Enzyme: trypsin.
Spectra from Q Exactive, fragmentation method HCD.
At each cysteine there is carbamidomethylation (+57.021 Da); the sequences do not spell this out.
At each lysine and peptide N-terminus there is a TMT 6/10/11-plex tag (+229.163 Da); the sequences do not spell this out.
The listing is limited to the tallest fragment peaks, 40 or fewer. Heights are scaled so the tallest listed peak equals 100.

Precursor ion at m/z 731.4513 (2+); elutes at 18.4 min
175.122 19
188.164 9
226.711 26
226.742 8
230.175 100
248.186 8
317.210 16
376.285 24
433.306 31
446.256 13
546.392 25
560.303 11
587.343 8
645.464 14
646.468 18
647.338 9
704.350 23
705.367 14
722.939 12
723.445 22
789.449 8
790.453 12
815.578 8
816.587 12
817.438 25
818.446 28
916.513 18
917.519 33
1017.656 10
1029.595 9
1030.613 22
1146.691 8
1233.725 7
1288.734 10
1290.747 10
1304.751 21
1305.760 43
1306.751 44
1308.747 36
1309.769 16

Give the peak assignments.
tag ion	230.175
y2	433.306
y3	546.392
b6	817.438
y1	376.285
b5	704.350
b7	916.513
b1	317.210
y4	645.464
b2	446.256
precursor-NH3(2+)	722.939
b3	560.303
b8	1029.595
b4	647.338
y6	815.578
a6	789.449

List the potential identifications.
SENSGIVLGK
Estimated probability: 99%

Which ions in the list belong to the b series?
b1, b2, b3, b4, b5, b6, b7 and b8.